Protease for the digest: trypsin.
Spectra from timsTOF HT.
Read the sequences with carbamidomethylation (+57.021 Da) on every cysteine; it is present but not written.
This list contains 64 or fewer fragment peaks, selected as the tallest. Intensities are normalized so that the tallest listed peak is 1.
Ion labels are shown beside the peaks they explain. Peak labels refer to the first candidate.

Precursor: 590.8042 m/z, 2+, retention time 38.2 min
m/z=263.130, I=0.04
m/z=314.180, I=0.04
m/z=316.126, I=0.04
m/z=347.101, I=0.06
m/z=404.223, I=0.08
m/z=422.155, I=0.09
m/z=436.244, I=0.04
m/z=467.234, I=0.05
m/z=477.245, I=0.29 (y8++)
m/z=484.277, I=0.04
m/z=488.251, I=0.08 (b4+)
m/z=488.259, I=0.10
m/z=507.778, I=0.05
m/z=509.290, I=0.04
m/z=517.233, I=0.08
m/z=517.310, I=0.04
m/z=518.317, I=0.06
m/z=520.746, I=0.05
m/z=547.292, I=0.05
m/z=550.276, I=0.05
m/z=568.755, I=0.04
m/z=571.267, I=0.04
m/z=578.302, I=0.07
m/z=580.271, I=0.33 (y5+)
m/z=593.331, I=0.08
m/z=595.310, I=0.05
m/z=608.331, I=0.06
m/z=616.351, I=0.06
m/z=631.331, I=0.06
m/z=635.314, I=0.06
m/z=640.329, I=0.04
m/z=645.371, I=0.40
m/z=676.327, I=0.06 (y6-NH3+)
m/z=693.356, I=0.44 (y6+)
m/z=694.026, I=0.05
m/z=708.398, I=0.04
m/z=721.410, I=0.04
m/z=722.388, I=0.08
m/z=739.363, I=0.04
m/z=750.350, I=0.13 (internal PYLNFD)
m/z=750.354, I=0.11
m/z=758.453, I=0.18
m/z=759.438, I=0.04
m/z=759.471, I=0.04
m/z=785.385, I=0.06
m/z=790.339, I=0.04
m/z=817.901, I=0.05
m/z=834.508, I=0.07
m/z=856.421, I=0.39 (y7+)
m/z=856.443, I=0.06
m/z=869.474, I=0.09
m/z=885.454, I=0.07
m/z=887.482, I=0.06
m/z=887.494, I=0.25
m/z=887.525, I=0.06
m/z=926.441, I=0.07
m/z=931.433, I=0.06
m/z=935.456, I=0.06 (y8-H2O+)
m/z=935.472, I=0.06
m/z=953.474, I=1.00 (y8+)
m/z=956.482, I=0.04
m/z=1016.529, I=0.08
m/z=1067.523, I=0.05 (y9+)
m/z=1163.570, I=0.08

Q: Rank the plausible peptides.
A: LNPYLNFDGK
Match confidence: 99%